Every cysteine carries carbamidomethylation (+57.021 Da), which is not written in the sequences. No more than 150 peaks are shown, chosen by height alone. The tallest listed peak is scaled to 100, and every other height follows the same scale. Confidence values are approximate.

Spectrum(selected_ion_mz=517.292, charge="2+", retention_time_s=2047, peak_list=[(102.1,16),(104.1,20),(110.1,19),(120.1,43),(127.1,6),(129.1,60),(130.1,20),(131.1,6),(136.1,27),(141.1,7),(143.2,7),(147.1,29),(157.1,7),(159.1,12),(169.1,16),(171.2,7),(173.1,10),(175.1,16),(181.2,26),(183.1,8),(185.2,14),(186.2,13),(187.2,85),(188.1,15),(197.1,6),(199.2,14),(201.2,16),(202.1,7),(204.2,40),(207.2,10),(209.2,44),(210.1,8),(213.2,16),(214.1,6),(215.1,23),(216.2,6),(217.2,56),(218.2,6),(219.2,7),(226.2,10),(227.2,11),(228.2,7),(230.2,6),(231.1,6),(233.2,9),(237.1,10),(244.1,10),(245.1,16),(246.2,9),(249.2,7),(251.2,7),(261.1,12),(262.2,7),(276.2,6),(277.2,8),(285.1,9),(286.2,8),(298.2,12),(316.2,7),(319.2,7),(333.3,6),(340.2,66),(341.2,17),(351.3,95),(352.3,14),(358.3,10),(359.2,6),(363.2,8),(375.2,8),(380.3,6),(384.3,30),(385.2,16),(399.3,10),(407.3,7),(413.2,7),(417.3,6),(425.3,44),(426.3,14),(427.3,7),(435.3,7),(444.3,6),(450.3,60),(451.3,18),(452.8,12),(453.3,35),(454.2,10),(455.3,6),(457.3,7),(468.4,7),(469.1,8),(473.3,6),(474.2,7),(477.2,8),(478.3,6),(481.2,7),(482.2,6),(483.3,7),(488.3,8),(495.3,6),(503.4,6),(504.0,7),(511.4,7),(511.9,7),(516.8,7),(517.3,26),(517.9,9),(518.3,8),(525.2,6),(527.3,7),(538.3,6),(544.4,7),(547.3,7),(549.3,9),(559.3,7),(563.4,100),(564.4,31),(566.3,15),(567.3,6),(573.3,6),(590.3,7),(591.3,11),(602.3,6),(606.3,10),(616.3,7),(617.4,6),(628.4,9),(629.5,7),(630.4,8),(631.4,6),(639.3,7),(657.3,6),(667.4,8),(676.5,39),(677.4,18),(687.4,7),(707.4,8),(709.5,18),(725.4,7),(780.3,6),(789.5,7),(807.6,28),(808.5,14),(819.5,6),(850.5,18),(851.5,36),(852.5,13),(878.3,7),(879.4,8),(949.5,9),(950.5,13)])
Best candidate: EPMIIVFGK
How sure: near certain, 99%
Modified residues: none
Share of listed intensity explained: 40%
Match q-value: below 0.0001
From protein: Bifunctional thiamine biosynthesis protein ThiDN (Nmar_0542, A9A225)
Taxon: Nitrosopumilus maritimus
Order taken from the database: none
Explained peaks:
563.4	y5
351.3	y3
187.2	y2-17
340.2	b3-18
450.3	y4
129.1	y1-18
209.2	b2-18
120.1	immonium F
204.2	y2
676.5	y6
564.4	y5 13C
147.1	y1
807.6	y7
104.1	immonium M
677.4	y6 13C
451.3	y4 13C
102.1	a1
199.2	a2
808.5	y7 13C
352.3	y3 13C
452.8	y8(2+)
227.2	b2
358.3	b3
333.3	y3-18

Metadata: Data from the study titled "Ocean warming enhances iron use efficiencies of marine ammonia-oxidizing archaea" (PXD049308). Organism(s): Nitrosopumilus maritimus SCM1. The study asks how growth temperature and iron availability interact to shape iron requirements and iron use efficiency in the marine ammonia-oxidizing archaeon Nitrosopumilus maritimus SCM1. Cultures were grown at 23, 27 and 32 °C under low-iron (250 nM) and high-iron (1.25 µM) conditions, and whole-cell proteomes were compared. Sample conditions: strain: SCM1; material: whole cells; medium: trace metal clean medium with 1 mM ammonia. Protease used: trypsin. MS instrument: Orbitrap Fusion. The fragment scans are low resolution (about ±0.5 m/z).